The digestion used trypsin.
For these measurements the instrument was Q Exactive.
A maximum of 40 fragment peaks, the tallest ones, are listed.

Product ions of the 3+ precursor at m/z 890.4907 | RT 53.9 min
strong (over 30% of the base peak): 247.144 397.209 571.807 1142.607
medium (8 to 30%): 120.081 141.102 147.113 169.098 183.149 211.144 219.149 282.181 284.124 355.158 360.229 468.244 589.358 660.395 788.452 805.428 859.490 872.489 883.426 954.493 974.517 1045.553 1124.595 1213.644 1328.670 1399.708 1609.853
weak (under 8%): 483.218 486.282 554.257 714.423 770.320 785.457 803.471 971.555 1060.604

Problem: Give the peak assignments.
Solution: 147.113 [y1] | 589.358 [y5] | 660.395 [y6] | 788.452 [y7] | 859.490 [y8] | 974.517 [y9] | 1045.553 [y10] | 1142.607 [y11] | 571.807 [y11^2] | 1213.644 [y12] | 1328.670 [y13] | 1399.708 [y14] | 1609.853 [y16] | 805.428 [y16^2] | 247.144 [b2] | 360.229 [b3] | 803.471 [b8] | 1060.604 [b11] | 1124.595 [y11-H2O] | 714.423 [b7-H2O] | 785.457 [b8-H2O] | 872.489 [b9-H2O] | 971.555 [b10-H2O] | 219.149 [a2] | 141.102 [int(AP-CO)] | 169.098 [int(AP)] | 183.149 [int(PL-CO)] | 211.144 [int(PL)] | 282.181 [int(APL)] | 284.124 [int(DAP)] | 397.209 [int(PLAD)] | 468.244 [int(PLADA)] | 483.218 [int(PADAQ)] | 554.257 [int(PADAQA)] | 120.081 [immonium F]

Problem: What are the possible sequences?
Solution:
* FVLLTSAASVAPLADAPADAQASELLK - 99%

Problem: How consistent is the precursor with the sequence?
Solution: The error is +6.7 ppm relative to the theoretical m/z of 890.4847.

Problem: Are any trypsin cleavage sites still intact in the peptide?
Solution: Zero missed sites.

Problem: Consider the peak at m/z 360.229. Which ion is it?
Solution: You are looking at b3 at m/z 360.229, which corresponds to the first 3 residues (FVL), charge 1+.